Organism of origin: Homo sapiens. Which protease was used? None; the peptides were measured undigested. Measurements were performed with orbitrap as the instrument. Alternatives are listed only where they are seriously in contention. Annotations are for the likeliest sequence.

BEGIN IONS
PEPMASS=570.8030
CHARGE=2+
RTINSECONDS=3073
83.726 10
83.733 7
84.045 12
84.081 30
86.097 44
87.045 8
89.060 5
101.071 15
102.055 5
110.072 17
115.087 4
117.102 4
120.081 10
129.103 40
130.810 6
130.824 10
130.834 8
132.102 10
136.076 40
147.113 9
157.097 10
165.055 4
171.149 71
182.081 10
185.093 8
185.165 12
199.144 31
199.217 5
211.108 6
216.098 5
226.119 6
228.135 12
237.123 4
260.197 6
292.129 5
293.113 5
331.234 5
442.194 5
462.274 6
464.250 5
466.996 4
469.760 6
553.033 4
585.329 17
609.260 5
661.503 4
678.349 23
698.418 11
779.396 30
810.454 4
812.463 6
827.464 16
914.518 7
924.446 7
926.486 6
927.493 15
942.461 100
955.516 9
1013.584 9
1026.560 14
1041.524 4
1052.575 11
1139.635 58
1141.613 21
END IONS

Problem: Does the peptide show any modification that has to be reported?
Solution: No modification to report.

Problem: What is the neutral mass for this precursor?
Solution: M = (m/z − 1.00728) × 2 = 1139.591 Da.

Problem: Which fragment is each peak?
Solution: [(147.113, "y1 +K"), (260.197, "y2 +L"), (331.234, "y3 +A"), (462.274, "y4 +M"), (678.349, "y6 +SE"), (779.396, "y7 +T"), (942.461, "y8 +Y"), (1041.524, "y9 +V"), (199.144, "b2 +VV"), (129.103, "y1-H2O"), (924.446, "y8-H2O"), (171.149, "a2"), (84.045, "Imm-E-H2O"), (84.081, "Imm-K-NH3"), (86.097, "Imm-L/I"), (102.055, "Imm-E"), (136.076, "Imm-Y")]

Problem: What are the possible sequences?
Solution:
1) VVYTSEMALK, probability 99%

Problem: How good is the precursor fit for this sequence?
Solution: The error is +1.6 ppm, given a calculated m/z of 570.8021.

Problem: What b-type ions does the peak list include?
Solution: b2.

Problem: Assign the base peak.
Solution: The peak at m/z 942.461 is y8: the last 8 residues (YTSEMALK), charge 1+.